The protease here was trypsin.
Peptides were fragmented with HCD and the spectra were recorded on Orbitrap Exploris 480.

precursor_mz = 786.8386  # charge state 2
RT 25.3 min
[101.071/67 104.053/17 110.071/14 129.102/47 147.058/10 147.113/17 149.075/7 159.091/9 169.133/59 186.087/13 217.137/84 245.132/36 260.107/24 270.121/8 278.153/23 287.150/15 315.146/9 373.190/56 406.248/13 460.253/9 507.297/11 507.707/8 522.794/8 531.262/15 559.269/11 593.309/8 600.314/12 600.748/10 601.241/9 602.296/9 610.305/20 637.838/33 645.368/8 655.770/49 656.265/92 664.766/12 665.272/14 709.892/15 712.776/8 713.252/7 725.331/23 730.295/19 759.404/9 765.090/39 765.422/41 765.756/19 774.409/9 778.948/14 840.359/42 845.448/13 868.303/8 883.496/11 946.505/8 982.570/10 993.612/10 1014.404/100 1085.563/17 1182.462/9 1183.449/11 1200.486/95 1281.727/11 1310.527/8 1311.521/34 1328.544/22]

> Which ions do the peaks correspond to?
1014.40 = y8; 1200.49 = y9; 656.27 = y10-NH3(2+); 217.14 = a2; 101.07 = immonium Q; 373.19 = b3; 655.77 = y10-H2O(2+); 129.10 = y1-H2O; 840.36 = y7; 245.13 = b2; 1311.52 = y10-NH3; 260.11 = int. MQ; 725.33 = y6; 278.15 = y2; 1328.54 = y10; 610.31 = y5; 730.30 = y11(2+); 147.11 = y1; 104.05 = immonium M; 287.15 = int. QW-CO; 406.25 = y3; 559.27 = b4; 1183.45 = y9-NH3; 507.30 = y4; 600.75 = y9(2+); 159.09 = immonium W; 315.15 = int. QW; 1310.53 = y10-H2O; 507.71 = y8(2+)

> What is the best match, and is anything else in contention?
LMQWC(+71.04)DDCTKMK
Estimated confidence: high, 90%
Also possible: none

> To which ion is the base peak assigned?
The ion at m/z 1014.404 is y8, corresponding to the last 8 residues (CDDCTKMK), charge 1+.

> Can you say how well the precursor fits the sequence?
Using the theoretical m/z of 786.8375, one obtains an error of +1.4 ppm.